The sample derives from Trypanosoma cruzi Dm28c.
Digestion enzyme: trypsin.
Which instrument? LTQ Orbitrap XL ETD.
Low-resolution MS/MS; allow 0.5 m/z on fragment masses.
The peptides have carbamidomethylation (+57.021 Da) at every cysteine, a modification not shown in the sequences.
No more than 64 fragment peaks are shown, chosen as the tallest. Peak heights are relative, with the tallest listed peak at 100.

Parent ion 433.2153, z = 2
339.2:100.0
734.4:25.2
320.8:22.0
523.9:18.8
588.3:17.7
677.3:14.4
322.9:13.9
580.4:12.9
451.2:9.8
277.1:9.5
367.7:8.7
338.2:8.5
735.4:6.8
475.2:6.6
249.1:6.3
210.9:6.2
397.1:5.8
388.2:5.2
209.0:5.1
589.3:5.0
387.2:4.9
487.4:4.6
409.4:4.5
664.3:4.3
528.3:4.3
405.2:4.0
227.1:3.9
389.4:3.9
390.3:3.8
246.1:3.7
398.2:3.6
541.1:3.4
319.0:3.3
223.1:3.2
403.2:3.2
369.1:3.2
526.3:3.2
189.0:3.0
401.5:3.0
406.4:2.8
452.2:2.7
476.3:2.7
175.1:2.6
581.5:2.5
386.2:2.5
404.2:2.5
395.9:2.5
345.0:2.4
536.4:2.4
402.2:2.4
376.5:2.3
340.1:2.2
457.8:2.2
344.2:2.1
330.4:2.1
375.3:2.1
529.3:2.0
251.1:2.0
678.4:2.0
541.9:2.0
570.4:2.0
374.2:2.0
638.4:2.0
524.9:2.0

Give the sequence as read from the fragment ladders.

The precursor, m/z 433.2153 with charge state 2+, has neutral mass 864.416 Da.

y series, read from the C-terminus, starting from water plus a proton (19.018):
y1 175.1: +156.1 = R
y2 338.2: +163.1 = Y
y3 451.2: +113.0 = L/I
y4 580.4: +129.2 = E
y5 677.3: +96.9 = P
y6 734.4: +57.1 = G
MH+ minus the last y ion: 131.0 = M

b ions read from the N-terminal end; the starting point is a proton (1.007):
b2 189.0: +188.0 = a gap, perhaps G + M, or S + T
b 528.3: +339.3 = a gap of unknown composition
Between the last b ion and the whole peptide (MH+ - H2O): 319.1 = a gap, perhaps R + Y

We match the spectrum to MGPEIYR, calculated mass 864.416 Da. The masses do not tell L from I, so that choice is not read from the ladders.

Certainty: 0.99
Fragment assignments: 175.1: y1, 338.2: y2, 451.2: y3, 580.4: y4, 677.3: y5, 339.2: y5++, 734.4: y6, 367.7: y6++, 189.0: b2, 528.3: b5, 397.1: b4-H2O, 452.2: y3 isotope, 581.5: y4 isotope, 678.4: y5 isotope, 735.4: y6 isotope